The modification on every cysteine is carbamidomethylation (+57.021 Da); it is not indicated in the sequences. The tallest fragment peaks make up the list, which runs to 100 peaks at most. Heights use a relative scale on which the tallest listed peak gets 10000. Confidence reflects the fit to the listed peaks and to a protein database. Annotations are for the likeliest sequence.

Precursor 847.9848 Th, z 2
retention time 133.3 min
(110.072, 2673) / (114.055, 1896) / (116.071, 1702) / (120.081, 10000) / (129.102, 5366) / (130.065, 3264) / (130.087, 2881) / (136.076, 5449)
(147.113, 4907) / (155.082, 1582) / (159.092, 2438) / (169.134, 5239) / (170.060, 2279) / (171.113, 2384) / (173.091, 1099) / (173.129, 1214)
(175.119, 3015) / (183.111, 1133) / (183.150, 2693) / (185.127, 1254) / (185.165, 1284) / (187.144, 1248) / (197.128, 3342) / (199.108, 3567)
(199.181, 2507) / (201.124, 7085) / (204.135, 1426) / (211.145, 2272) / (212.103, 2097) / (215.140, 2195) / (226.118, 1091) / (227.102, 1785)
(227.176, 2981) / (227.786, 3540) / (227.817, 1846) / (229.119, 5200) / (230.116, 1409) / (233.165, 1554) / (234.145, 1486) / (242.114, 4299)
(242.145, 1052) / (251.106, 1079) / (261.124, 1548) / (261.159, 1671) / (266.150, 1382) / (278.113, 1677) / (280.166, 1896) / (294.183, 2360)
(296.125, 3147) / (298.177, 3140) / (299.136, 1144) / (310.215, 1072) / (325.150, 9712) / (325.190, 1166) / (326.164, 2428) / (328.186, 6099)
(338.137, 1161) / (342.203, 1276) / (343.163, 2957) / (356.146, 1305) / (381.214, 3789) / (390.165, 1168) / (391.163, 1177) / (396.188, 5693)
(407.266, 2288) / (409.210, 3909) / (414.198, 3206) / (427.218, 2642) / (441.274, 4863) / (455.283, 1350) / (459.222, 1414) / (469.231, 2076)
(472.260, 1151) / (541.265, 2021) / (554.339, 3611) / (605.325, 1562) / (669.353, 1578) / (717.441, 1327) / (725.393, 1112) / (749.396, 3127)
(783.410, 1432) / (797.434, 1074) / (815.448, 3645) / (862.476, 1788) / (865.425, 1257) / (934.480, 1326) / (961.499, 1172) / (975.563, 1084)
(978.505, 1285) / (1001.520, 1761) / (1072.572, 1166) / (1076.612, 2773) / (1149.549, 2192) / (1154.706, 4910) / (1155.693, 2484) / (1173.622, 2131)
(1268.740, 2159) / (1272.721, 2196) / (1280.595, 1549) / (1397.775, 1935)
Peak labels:
- y1, 147.113
- y6, 717.441
- y10, 1154.706
- y11, 1268.740
- y12, 1397.775
- b2, 199.108
- b3, 298.177
- b4, 427.218
- b5, 541.265
- b8, 865.425
- y1-18, 129.102
- y1-17, 130.087
- b3-18, 280.166
- b4-18, 409.210
- b9-17, 961.499
- a2, 171.113
Putative peptide: TPVENPLNIMLNIVK (0.90)
Chemical formula: C76H131N19O22S | Monoisotopic mass: 1693.9437 Da | Bonds covered: 7 of 14 | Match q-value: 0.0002 | Protein: Pre-mRNA cleavage complex 2 protein Pcf11 (Pcf11, G3X9Z4) | Location: 1495-1509 | Taxon: Mus musculus | Neutral mass: 1693.955 Da

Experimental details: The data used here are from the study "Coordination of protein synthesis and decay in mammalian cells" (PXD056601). Sample source (organism): Mus musculus. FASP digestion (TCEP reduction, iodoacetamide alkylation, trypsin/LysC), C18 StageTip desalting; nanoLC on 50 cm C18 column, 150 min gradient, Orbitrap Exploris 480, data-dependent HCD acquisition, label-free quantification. Enzyme used for proteolysis: trypsin. Spectra were acquired by HCD fragmentation; the instrument was Orbitrap Exploris 480.